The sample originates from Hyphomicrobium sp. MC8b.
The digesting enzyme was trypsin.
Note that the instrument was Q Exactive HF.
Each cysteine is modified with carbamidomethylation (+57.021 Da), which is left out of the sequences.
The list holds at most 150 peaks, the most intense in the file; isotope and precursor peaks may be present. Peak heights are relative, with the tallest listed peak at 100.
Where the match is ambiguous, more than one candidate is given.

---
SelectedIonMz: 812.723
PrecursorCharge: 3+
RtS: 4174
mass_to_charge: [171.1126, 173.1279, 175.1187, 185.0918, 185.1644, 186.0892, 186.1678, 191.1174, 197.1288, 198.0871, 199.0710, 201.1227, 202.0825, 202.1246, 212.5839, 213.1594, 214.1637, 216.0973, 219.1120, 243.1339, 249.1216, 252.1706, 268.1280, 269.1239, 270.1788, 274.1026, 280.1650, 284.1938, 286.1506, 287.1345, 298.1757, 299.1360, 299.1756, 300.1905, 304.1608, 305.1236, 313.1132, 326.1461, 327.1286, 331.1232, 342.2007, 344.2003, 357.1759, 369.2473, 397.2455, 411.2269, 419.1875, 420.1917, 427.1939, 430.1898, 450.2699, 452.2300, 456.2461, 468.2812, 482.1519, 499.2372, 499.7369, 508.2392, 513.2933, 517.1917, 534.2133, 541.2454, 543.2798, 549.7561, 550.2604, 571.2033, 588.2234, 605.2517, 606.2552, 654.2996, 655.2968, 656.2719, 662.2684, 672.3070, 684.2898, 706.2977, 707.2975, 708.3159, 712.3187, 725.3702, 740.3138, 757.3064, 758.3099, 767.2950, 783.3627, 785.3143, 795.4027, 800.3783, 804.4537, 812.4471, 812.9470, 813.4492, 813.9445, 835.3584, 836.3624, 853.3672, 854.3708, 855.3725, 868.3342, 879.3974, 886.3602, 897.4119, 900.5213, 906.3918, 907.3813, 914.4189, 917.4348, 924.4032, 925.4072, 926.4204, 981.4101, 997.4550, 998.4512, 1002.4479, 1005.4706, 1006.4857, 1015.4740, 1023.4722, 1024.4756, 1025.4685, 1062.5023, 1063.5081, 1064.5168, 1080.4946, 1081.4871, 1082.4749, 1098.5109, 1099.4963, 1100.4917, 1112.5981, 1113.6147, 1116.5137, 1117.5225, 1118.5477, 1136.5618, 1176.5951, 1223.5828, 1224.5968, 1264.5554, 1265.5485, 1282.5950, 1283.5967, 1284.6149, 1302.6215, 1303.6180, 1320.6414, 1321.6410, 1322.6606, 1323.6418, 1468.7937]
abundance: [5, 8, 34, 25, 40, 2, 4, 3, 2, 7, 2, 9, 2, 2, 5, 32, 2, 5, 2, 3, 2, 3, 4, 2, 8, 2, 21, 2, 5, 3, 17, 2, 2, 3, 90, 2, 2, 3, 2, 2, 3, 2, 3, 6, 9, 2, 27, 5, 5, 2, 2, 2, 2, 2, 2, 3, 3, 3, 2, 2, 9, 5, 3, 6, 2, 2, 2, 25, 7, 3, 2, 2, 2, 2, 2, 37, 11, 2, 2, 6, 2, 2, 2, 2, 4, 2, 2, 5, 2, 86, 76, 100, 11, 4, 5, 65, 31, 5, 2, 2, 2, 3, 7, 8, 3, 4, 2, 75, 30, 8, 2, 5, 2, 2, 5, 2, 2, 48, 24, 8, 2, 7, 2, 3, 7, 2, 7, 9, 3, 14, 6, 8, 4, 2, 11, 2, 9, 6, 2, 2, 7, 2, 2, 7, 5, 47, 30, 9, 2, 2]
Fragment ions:
y1: 175.1187
y2: 304.1608
y3: 419.1875
y4: 534.2133
y5: 605.2517
y6: 706.2977
y7: 853.3672
y8: 924.4032
y9: 1023.4722
y10: 1136.5618
y11: 1223.5828
y12: 1320.6414
b2: 213.1594
b3: 342.2007
b4: 456.2461
b5: 543.2798
b8: 800.3783
b9: 914.4189
b10: 1015.4740
b11: 1116.5137
y2-H2O: 286.1506
y2-NH3: 287.1345
y4-NH3: 517.1917
y5-NH3: 588.2234
y7-H2O: 835.3584
y8-H2O: 906.3918
y8-NH3: 907.3813
y9-H2O: 1005.4706
y10-H2O: 1118.5477
y12-H2O: 1302.6215
b7-NH3: 712.3187
b10-H2O: 997.4550
b11-H2O: 1098.5109
b11-NH3: 1099.4963
b13-H2O: 1282.5950
a2: 185.1644
int(VA): 171.1126
int(SI-CO): 173.1279
int(PS): 185.0918
int(AF-CO): 191.1174
int(NT-H2O): 198.0871
int(SI): 201.1227
int(NS): 202.0825
int(NT): 216.0973
int(AF): 219.1120
int(LE): 243.1339
int(FT): 249.1216
int(SEG): 274.1026
int(PSI-H2O): 280.1650
int(IVA): 284.1938
int(PSI): 298.1757
int(SIV): 300.1905
int(ENS-H2O): 313.1132
int(ENS): 331.1232
int(LEN): 357.1759
int(PSIV): 397.2455
int(PSIVA): 468.2812
a2 isotope: 186.1678
int(SI) isotope: 202.1246
b2 isotope: 214.1637
y3 isotope: 420.1917
y5 isotope: 606.2552
y6 isotope: 707.2975
y7-H2O isotope: 836.3624
y7 isotope: 854.3708
y7 2nd isotope: 855.3725
y8 isotope: 925.4072
b10-H2O isotope: 998.4512
y9 isotope: 1024.4756
b11-NH3 isotope: 1100.4917
b11 isotope: 1117.5225
y11 isotope: 1224.5968
b13-H2O isotope: 1283.5967
y12-H2O isotope: 1303.6180
y12 isotope: 1321.6410
Sequences that fit:
1. VLENSEGANTTPSIVAFTADDER (0.99)
Mods: none; Share of listed intensity explained: 66%; Cleavages seen: 19 of 22; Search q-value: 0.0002; Precursor neutral mass: 2435.147 Da; Order not shown by the fragments: V1-L2, E6-A8